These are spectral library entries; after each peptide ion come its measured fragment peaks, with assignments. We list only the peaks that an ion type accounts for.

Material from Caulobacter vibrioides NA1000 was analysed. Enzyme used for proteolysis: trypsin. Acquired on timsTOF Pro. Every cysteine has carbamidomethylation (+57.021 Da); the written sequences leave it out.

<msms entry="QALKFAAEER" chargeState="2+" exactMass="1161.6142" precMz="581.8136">
<peaks>
  <pt peak_mz="304.158" y="19" ion="y2"/>
  <pt peak_mz="313.186" y="21" ion="b3"/>
  <pt peak_mz="433.205" y="7" ion="y3"/>
  <pt peak_mz="504.238" y="21" ion="y4"/>
  <pt peak_mz="517.783" y="13" ion="y9²⁺"/>
  <pt peak_mz="575.276" y="63" ion="y5"/>
  <pt peak_mz="704.329" y="6" ion="y6-H2O"/>
  <pt peak_mz="722.346" y="100" ion="y6"/>
  <pt peak_mz="850.439" y="55" ion="y7"/>
  <pt peak_mz="963.530" y="45" ion="y8"/>
  <pt peak_mz="971.491" y="14" ion="b9-NH3"/>
</peaks>
</msms>
Confidence in the match: almost certain, 99%